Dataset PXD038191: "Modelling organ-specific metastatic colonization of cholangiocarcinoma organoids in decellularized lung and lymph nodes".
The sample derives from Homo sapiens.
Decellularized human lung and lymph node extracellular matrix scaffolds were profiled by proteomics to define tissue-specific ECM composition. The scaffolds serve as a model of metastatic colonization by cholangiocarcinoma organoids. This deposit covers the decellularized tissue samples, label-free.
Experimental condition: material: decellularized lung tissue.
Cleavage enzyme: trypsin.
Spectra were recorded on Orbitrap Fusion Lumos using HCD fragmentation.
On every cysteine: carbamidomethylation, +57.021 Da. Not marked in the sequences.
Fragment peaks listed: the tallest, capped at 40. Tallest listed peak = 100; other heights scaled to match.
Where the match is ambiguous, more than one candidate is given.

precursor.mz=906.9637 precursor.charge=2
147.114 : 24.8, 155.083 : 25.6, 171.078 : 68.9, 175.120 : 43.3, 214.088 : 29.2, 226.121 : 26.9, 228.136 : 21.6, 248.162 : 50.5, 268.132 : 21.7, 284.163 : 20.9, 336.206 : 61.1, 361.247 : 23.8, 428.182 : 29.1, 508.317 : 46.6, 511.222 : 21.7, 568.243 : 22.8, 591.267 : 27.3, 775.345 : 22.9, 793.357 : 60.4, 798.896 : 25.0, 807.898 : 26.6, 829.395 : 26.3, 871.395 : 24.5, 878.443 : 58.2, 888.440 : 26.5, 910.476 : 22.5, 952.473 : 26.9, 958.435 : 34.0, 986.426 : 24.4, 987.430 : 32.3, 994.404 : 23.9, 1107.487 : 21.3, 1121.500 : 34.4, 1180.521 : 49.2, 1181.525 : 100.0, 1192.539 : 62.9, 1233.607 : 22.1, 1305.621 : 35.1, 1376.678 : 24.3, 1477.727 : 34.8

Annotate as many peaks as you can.
y1 +K = 147.114 | y2 +T = 248.162 | y3 +L = 361.247 | y4 +F = 508.317 | y11 = 1376.678 | y12 +T = 1477.727 | y13++ +H = 807.898 | b3 +VVH = 336.206 | b7 = 829.395 | b8 +E = 958.435 | b9 +Y = 1121.500 | b10 +A = 1192.539 | b11 +I = 1305.621 | y13-H2O++ = 798.896

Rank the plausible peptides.
VVHTNYDEYAIFLTK 99%

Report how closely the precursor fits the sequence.
Taking 906.9620 as the calculated m/z, the error equals +1.9 ppm.